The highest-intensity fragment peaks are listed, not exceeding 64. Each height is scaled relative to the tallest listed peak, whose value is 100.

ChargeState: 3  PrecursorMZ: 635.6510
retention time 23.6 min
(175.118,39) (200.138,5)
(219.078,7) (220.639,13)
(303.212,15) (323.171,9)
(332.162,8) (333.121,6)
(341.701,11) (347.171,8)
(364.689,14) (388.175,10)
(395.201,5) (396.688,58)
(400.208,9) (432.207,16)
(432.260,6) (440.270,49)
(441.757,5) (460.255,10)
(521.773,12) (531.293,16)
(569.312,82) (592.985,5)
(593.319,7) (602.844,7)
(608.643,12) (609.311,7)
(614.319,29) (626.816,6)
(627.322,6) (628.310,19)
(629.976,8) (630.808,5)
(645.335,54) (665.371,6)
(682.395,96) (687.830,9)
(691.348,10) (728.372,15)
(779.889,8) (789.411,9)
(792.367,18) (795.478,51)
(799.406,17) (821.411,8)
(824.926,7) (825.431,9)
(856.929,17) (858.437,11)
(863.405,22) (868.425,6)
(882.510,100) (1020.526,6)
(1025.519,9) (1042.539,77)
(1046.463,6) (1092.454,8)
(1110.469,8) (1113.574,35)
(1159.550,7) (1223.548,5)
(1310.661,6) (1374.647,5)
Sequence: KAM(ox)LANM(ox)AC(cam)SLIEHKR - 99%
PTMs: oxidation on M3, oxidation on M7 and carbamidomethylation on C9
Theoretical neutral mass: 1903.9430 Da
Error: -6.2 ppm
Explained intensity: 87%
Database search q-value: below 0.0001
Source protein: Large ribosomal subunit protein bL17 (rplQ, A5FN14)
Position in protein: 18-33
Protein's organism: Flavobacterium johnsoniae
Order not fixed by the main ion series: K1-A2
Ion assignments:
ion	m/z
y1+	175.118
y2+	303.212
y3+	440.270
y3++	220.639
y4+	569.312
y5+	682.395
y5++	341.701
y6+	795.478
y7+	882.510
y7++	441.757
y8+	1042.539
y8++	521.773
y9+	1113.574
y10++	630.808
y11+	1374.647
y11++	687.830
y13++	779.889
b2+	200.138
b3+	347.171
b4+	460.255
b5+	531.293
b6+	645.335
b6++	323.171
b7+	792.367
b7++	396.688
b8+	863.405
b8++	432.207
b10+	1110.469
b11+	1223.548
y5-NH3+	665.371
y8-NH3+	1025.519
y11-CH4SO+	1310.661
b6-H2O+	627.322
b6-NH3+	628.310
b7-CH4SO+	728.372
b7-NH3++	388.175
b8-CH4SO+	799.406
b10-CH4SO+	1046.463
b10-H2O+	1092.454
b11-CH4SO+	1159.550
a4+	432.260
parent-CH4SO+++	614.319
parent-NH3+++	629.976
int AM(ox)	219.078
int AM(ox)L	332.162
int ANM(ox)	333.121
int EHK	395.201

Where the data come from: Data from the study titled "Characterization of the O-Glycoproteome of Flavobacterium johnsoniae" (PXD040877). Organism(s): Flavobacterium johnsoniae UW101. Conditions of this sample: strain: UW101; material: soluble fraction; extract: SDS-PAGE gel bands, trypsin digest. Proteolysis: trypsin. What were the spectra measured on? Orbitrap Fusion Lumos.